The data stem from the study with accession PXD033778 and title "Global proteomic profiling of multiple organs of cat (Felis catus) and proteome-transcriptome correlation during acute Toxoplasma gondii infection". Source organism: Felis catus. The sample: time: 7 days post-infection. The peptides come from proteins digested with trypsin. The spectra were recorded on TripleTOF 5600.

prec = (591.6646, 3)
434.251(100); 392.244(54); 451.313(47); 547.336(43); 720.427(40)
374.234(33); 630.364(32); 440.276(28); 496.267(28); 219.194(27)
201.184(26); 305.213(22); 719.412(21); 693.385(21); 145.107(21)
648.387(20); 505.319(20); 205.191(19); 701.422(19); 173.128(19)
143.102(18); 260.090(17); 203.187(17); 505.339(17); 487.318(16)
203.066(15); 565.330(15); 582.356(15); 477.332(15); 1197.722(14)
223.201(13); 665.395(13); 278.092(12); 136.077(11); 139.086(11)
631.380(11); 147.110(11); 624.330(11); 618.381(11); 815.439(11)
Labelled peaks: 305.213 tag ion; 434.251 b(1); 451.313 y(1); 547.336 b(2); 618.381 b(3)
Suggested sequence: (+304.21)-ELAQSLSMGTK(+304.21)
Estimated confidence: highly likely, 90%
Mods: an iTRAQ 8-plex tag on the N-terminus and an iTRAQ 8-plex tag on K11 | Molecular formula: C62[13C]14H133N19[15N]2O24S | Cleavages seen: 4 of 10 | Protein: Saccharopine dehydrogenase (NAD(+), L-glutamate-forming) (AASS, A0ABI7W0N0) | Organism: Felis catus | Neutral mass: 1771.972 Da | Order taken from the database: Q4-T10